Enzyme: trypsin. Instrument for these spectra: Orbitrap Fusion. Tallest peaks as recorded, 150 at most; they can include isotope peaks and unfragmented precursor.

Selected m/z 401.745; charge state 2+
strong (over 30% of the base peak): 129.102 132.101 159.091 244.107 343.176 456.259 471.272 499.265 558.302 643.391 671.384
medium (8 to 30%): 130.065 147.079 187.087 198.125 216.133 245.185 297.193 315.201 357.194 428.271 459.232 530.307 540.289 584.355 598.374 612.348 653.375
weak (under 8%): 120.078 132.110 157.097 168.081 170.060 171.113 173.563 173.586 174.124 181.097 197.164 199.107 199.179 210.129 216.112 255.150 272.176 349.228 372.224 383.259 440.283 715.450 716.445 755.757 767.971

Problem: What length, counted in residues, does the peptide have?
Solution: It has 7 residues.

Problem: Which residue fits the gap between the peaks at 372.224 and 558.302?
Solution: The gap is 186.078, which matches tryptophan (W), residue mass 186.079.

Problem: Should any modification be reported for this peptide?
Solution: Negative.

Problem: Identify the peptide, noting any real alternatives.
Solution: SKVGWLI
Confidence in the match: confident, 99%
Not ruled out: none in contention

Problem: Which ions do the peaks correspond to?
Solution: 132.101 = y1, 558.302 = b5, 343.176 = internal-VGW, 129.102 = internal-VG-CO, 671.384 = b6, 643.391 = a6, 159.091 = W immonium, 244.107 = internal-GW, 456.259 = internal-VGWL, 471.272 = internal-KVGW, 530.307 = a5, 216.133 = b2, 245.185 = y2, 198.125 = b2-H2O, 357.194 = internal-GWL, 315.201 = b3, 653.375 = b6-H2O, 297.193 = b3-H2O, 540.289 = b5-H2O, 715.450 = y6, 216.112 = internal-GW-CO, 372.224 = b4, 157.097 = internal-VG, 199.107 = b2-NH3

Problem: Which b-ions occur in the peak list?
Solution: b2, b3, b4, b5 and b6.

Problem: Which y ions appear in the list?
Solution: y1, y2 and y6.